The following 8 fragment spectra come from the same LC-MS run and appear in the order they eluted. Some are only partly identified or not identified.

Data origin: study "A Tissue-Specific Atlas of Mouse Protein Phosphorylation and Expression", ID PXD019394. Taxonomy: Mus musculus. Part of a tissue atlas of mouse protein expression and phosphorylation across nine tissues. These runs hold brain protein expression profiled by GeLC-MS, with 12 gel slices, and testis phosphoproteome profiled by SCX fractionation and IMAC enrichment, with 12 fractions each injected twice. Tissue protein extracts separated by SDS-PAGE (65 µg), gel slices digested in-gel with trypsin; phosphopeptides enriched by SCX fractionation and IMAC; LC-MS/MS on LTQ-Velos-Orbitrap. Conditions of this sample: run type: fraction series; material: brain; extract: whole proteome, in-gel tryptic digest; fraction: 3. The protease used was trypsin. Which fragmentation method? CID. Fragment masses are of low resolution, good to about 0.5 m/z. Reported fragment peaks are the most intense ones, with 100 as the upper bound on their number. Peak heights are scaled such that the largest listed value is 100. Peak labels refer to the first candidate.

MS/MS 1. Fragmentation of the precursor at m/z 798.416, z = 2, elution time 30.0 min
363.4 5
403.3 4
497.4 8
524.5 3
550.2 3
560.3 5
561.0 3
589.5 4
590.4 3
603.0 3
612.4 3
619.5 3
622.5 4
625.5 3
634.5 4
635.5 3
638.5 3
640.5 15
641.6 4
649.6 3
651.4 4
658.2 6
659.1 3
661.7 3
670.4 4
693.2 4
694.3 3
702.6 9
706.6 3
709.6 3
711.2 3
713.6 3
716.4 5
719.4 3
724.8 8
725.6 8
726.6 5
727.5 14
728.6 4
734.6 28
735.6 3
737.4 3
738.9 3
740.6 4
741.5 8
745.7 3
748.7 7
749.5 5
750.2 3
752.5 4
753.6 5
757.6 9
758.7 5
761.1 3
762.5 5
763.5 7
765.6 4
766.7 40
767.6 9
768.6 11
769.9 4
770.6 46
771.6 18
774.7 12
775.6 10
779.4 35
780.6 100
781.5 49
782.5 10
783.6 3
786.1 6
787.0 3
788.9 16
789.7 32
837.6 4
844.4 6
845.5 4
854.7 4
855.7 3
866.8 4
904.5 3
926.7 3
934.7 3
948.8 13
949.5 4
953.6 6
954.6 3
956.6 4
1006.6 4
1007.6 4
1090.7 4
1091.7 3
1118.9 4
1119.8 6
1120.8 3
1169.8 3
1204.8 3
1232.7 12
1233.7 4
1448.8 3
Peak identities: 589.5 y_5, 953.6 y_8, 1090.7 y_9, 741.5 b_6, 1006.6 b_8, 1232.7 b_10, 1448.8 b_12, 724.8 b_12++, 788.9 prec-H2O++, 954.6 y_8 13C, 1091.7 y_9 13C, 1233.7 b_10 13C
Shortlist:
* VYQNHVQHLISEK as its M+1 isotope 75%

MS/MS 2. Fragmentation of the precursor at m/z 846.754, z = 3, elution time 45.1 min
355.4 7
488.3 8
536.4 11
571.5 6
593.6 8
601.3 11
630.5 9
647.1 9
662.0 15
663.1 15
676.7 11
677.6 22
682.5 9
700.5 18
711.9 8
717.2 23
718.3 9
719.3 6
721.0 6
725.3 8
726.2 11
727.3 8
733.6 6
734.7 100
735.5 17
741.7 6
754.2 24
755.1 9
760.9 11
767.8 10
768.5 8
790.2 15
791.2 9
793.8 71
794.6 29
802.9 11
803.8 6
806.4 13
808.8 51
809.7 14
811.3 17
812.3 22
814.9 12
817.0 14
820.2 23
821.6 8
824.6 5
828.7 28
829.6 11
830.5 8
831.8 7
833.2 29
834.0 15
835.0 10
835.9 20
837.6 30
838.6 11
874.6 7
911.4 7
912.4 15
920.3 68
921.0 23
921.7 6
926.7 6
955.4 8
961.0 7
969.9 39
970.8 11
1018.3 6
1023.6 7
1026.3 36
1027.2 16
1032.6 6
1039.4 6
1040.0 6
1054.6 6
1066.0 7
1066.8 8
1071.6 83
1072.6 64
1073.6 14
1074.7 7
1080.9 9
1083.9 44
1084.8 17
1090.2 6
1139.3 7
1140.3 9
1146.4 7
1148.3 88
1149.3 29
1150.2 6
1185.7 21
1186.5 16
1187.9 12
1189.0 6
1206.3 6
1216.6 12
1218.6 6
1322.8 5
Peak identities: 630.5 y_6, 1071.6 y_10, 536.4 y_10++, 1185.7 y_11, 593.6 y_11++, 1322.8 y_12, 662.0 y_12++, 754.2 y_14++, 833.2 y_16++, 920.3 y_17++, 969.9 y_18++, 1026.3 y_19++, 1083.9 y_20++, 1148.3 y_21++, 808.8 y_22+++, 488.3 b_4, 601.3 b_5, 874.6 b_7, 1032.6 b_9, 1216.6 b_11, 677.6 b_12++, 734.7 b_13++, 1146.4 b_21++, 1054.6 y_10-NH3, 700.5 b_6 or y_7-NH3, 1072.6 y_10 13C, 1186.5 y_11 13C
Shortlist:
* DKEDLVC(+71.04)SAALHNPQESPATLTK 90%
Modifications: propionamide on C7
Theoretical neutral mass: 2537.2432 Da
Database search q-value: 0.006
Protein's organism: Mus musculus
Order taken from the database: S8-A9, A10-L11, P14-S17, P18-L21, T22-K23

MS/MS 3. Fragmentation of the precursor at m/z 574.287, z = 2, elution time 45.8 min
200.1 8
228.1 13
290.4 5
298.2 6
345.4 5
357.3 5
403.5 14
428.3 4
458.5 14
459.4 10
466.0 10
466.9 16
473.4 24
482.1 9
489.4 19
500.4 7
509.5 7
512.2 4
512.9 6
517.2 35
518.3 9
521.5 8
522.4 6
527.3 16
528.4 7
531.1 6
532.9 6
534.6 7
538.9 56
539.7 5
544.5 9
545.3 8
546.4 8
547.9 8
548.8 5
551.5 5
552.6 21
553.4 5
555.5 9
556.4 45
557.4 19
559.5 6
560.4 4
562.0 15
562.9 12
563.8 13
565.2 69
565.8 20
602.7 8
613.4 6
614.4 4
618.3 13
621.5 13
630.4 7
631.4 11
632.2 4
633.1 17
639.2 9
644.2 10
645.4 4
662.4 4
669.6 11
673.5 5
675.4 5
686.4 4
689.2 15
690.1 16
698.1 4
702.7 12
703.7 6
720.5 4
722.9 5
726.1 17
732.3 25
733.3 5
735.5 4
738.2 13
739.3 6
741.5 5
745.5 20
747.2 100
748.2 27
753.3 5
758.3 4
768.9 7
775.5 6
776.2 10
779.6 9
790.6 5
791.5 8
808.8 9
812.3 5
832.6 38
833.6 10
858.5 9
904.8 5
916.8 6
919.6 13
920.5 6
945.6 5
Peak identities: 290.4 y_2, 517.2 y_4, 630.4 y_5, 832.6 y_7, 473.4 y_8++, 631.4 b_6, 858.5 b_8, 298.2 b_3-H2O, 403.5 y_3 or b_4, 745.5 y_6 or b_7, 565.2 prec-H2O++, 632.2 b_6 13C, 833.6 y_7 13C
Shortlist:
* N(+0.98)SLSDLNIDR 98%
Modifications: deamidation on N1
Theoretical neutral mass: 1146.5517 Da
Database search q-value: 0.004
Protein's organism: Mus musculus
Order taken from the database: N1-S2, S4-D5, N7-I8, D9-R10

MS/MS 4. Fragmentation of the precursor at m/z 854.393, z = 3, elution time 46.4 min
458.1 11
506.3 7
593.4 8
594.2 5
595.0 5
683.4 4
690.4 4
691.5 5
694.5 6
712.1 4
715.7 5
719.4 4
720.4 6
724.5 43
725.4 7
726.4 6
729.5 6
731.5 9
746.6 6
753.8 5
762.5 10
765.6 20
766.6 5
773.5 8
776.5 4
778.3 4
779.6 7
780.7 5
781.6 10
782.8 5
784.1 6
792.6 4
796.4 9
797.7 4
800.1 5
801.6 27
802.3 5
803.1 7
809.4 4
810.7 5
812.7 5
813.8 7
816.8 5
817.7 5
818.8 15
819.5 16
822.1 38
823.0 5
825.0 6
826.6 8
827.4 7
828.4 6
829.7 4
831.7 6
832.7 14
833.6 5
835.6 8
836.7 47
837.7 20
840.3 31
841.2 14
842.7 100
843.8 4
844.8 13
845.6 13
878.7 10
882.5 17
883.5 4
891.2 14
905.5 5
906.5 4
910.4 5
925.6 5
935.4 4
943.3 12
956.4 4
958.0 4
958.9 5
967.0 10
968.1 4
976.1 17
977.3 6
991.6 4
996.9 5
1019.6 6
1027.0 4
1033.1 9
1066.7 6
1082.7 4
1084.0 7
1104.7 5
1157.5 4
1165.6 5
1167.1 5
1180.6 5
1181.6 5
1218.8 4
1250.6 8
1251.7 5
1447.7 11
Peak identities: 506.3 y_4, 593.4 y_5, 694.5 y_6, 781.6 y_7, 882.5 y_8, 1180.6 y_11, 842.7 y_15++, 779.6 b_7, 878.7 b_8, 1181.6 b_10, 840.3 b_15++, 891.2 b_16++, 762.5 y_14++ or b_7-NH3, 976.1 y_18++ or b_18-H2O++, 883.5 y_8 13C
Shortlist:
* QPEQQPAVC(+57.02)E(+14.02)AEGQLTSTSETTR 55%
* QPEQQPAVC(+57.02)EAE(+14.02)GQLTSTSETTR 30%
The site of the modification is ambiguous.
Protein's organism: Mus musculus

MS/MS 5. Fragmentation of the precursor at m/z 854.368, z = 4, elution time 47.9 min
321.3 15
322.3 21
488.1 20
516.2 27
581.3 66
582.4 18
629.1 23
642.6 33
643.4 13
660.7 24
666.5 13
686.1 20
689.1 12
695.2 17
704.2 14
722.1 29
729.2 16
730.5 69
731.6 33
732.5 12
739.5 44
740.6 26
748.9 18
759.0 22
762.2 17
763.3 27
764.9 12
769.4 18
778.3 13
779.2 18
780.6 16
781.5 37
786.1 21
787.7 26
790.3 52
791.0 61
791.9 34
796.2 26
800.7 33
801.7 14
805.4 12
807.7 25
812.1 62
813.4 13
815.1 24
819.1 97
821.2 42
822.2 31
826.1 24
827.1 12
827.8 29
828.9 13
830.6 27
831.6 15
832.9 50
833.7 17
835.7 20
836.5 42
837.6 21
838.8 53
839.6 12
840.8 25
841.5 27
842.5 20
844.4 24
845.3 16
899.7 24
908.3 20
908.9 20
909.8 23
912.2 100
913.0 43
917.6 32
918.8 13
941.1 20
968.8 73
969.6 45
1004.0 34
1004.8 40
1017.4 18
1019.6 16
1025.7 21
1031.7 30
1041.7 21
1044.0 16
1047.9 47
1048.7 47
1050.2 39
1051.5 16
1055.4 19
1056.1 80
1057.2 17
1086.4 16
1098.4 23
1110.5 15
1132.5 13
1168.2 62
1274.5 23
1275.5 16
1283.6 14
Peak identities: 666.5 y_6, 791.0 y_14++, 912.2 y_17++, 968.8 y_18++, 1004.8 y_19++, 1047.9 y_20++, 1056.1 y_29+++, 739.5 b_13++, 917.6 b_17++, 1110.5 b_21++, 1168.2 b_22++, 1086.4 b_9-H2O, 322.3 y_2 or a_3
Shortlist:
* TM(+15.99)TNERPEENTSAIDGAGEEADFHQ(+0.98)ASADFR as its M+1 isotope 60%
* TM(+15.99)TNERPEEN(+0.98)TSAIDGAGEEADFHQASADFR as its M+1 isotope 15%
* TM(+15.99)TN(+0.98)ERPEENTSAIDGAGEEADFHQASADFR as its M+1 isotope 5%
* TM(+15.99)TNERPEENTSAIDGAGEEADFHQASADFR as its M+2 isotope 5%
Either deamidation, or the instrument picked a heavier isotope.
Protein's organism: Mus musculus

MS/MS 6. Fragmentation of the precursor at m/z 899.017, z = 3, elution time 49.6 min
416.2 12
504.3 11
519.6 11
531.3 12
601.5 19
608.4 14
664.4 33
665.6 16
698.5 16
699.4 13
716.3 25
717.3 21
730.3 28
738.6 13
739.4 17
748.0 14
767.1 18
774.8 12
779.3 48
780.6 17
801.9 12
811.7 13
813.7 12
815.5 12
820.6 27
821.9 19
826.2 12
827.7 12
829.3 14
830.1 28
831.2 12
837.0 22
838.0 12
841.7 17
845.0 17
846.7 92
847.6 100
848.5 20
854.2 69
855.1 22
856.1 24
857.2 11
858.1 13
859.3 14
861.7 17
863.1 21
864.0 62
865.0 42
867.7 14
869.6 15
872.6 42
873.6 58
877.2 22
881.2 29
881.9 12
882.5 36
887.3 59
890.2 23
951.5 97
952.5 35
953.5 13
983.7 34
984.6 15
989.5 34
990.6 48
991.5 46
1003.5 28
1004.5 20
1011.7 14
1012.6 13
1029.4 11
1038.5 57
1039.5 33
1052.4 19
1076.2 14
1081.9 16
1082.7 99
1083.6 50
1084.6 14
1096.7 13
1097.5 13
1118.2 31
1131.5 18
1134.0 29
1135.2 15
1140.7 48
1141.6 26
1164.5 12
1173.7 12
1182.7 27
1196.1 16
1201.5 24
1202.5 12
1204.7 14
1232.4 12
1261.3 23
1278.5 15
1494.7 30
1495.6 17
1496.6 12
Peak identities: 504.3 y_4, 664.4 y_5, 779.3 y_6, 951.5 y_8, 1038.5 y_9, 1201.5 y_10, 601.5 y_10++, 767.1 y_13++, 854.2 y_14++, 990.6 y_16++, 1140.7 y_19++, 416.2 b_4, 531.3 b_5, 716.3 b_7, 989.5 b_9, 1278.5 b_11, 1494.7 b_13, 748.0 b_13++, 829.3 b_14++, 1096.7 b_19++, 1204.7 b_21++, 820.6 b_14-H2O++, 864.0 b_15-H2O++, 1261.3 b_22++ or y_21-H2O++, 952.5 y_8 13C, 1039.5 y_9 13C, 1202.5 y_10 13C, 1495.6 b_13 13C
Shortlist:
* GVC(+57.02)VDGQC(+57.02)IC(+71.04)DSEYSGDDC(+57.02)SELR 70%

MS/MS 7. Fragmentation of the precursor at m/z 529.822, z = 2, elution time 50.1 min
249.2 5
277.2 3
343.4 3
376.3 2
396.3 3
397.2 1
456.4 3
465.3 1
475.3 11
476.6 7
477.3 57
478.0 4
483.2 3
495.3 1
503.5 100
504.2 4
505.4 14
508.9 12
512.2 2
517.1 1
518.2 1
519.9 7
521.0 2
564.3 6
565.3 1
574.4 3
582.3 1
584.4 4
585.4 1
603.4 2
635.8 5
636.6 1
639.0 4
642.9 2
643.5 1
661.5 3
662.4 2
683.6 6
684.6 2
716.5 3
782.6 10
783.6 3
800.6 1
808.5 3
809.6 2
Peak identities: 343.4 y_3, 456.4 y_4, 584.4 y_5, 683.6 y_6, 782.6 y_7, 277.2 b_2, 376.3 b_3, 475.3 b_4, 603.4 b_5, 716.5 b_6, 249.2 a_2, 684.6 y_6 13C, 783.6 y_7 13C
Shortlist:
* IYVVQLPAR 80%

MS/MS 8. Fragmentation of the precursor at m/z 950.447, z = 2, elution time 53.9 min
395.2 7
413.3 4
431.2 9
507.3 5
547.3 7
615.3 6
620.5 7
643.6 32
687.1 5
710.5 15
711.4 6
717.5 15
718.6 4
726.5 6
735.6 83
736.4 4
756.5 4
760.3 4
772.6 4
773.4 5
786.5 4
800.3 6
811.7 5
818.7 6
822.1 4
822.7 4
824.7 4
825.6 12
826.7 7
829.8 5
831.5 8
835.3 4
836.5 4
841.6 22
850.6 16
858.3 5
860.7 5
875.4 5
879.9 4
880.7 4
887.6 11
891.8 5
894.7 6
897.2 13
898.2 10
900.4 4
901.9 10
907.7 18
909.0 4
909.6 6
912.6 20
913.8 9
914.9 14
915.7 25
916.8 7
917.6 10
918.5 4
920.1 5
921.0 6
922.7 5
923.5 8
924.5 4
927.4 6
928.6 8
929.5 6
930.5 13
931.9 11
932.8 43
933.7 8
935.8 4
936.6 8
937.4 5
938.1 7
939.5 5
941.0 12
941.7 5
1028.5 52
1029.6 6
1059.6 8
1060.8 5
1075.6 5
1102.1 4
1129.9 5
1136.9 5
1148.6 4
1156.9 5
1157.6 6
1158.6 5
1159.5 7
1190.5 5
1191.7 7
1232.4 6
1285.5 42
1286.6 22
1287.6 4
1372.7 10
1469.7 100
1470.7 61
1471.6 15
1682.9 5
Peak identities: 547.3 y_5, 710.5 y_6, 825.6 y_7, 912.6 y_8, 1059.6 y_9, 1285.5 y_11, 643.6 y_11++, 1372.7 y_12, 1469.7 y_13, 735.6 y_13++, 850.6 y_15++, 431.2 b_4, 615.3 b_6, 841.6 b_8, 1075.6 b_10, 1190.5 b_11, 413.3 b_4-H2O, 711.4 y_6 13C, 826.7 y_7 13C, 1060.8 y_9 13C, 1286.6 y_11 13C, 1470.7 y_13 13C
Shortlist:
* LSTEPSPEFSN(+0.98)YSEIAK 99%
Modifications: deamidation on N11
Theoretical neutral mass: 1898.8786 Da
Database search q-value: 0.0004
Protein's organism: Mus musculus
Order taken from the database: L1-S2, T3-E4, P7-E8, S13-K17